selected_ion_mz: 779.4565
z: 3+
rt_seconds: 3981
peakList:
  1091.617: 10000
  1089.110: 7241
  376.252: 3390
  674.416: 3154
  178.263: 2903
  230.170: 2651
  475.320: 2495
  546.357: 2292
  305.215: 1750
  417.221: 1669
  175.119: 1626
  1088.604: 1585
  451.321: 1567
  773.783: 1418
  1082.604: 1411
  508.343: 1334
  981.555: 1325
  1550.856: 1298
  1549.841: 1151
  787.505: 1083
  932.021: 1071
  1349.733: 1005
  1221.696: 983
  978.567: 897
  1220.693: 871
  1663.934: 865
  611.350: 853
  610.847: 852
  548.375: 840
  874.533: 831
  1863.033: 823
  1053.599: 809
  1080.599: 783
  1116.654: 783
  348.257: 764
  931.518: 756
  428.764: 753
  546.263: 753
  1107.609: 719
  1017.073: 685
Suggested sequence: (tmtpro)-AVAQLSLELEK(tmtpro)EQNR
Match confidence: confident
Mods: a TMTpro tag on the N-terminus and a TMTpro tag on K11
Molecular formula: C89[13C]14H176N24[15N]4O32
Calculated mass: 2335.3357 Da
Precursor mass error: +5.1 ppm
Explained intensity: 48%
Bonds covered: 13 of 14
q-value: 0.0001
Precursor neutral mass: 2335.348 Da
Ion assignments:
175.12 → y1+
417.22 → y3+
546.26 → y4+
978.57 → y5+
1107.61 → y6+
1220.69 → y7+
610.85 → y7++
1349.73 → y8+
1549.84 → y10+
931.52 → y13++
376.25 → b1+
475.32 → b2+
546.36 → b3+
674.42 → b4+
787.51 → b5+
874.53 → b6+
1116.65 → b8+
348.26 → a1+
773.78 → parent-NH3+++
305.22 → whole tag
611.35 → y7++ 13C
932.02 → y13++ 13C
1221.70 → y7+ 13C
1550.86 → y10+ 13C

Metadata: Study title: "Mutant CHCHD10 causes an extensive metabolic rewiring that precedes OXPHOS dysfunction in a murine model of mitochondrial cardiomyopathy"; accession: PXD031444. The sample was sourced from Mus musculus. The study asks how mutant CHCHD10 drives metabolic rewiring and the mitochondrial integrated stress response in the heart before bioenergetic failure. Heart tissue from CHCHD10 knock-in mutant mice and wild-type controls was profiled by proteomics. Sample details: material: heart. Protease used: trypsin. The measurements used Orbitrap Fusion Lumos as the mass spectrometer and HCD for fragmentation.